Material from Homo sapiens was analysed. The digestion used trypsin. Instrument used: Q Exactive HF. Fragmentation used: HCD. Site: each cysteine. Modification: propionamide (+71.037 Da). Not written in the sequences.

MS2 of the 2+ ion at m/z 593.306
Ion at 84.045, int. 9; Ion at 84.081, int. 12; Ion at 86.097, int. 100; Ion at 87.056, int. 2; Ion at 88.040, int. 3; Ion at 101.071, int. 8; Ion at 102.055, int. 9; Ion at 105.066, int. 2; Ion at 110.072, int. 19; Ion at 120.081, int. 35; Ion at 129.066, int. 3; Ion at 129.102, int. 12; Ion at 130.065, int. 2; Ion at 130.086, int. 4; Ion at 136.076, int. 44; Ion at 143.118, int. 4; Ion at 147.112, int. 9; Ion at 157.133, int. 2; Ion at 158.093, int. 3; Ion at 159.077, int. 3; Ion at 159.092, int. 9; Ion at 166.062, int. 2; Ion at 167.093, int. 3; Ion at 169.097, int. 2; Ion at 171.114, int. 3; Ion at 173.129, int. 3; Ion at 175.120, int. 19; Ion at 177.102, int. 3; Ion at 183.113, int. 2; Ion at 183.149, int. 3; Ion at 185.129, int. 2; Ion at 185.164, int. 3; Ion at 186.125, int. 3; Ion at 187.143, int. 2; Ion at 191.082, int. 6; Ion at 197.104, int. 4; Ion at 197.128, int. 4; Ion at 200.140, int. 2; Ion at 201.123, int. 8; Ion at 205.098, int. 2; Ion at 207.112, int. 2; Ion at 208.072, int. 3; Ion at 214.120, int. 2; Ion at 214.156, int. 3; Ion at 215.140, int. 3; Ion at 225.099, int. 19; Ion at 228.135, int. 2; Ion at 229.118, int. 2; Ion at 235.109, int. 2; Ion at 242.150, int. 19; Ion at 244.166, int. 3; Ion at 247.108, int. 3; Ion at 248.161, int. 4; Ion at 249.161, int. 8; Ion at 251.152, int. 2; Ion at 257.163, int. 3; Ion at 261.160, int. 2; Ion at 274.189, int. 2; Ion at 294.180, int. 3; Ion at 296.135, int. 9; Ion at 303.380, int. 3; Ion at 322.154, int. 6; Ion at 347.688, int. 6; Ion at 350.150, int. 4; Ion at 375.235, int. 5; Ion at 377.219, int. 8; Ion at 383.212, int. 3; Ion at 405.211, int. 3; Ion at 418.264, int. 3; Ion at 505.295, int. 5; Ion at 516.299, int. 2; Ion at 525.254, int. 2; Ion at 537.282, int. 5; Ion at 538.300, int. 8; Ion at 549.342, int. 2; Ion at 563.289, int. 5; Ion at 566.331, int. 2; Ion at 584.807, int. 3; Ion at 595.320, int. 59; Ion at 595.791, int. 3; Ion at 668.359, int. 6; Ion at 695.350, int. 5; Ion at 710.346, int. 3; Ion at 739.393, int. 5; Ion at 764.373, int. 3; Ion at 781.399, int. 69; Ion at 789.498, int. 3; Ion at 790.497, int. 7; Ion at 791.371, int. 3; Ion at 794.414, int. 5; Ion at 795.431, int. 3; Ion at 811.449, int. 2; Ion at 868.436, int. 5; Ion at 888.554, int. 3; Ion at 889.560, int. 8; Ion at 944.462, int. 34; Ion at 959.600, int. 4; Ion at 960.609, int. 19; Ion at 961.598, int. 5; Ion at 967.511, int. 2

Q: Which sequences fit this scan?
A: AGLYWGYTVR
P(correct): 0.99

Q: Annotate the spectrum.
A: L/I immonium 86.097 | a2 101.071 | b2 129.066 | Y immonium 136.076 | int GL-28 143.118 | y1-17 158.093 | W immonium 159.092 | int GL 171.114 | int TV-28 173.129 | y1 175.120 | int TV-18 183.113 | int TV 201.123 | a3 214.156 | b3 242.150 | y2-17 257.163 | y2 274.189 | int YW-28 322.154 | int YW 350.150 | y3 375.235 | a4 377.219 | b4 405.211 | y4 538.300 | y5 595.320 | y6-17 764.373 | y6 781.399 | y7 944.462

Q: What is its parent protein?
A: 28S rRNA (uridine-N(3))-methyltransferase (SPOUT1, Q5T280), residues 256 to 265.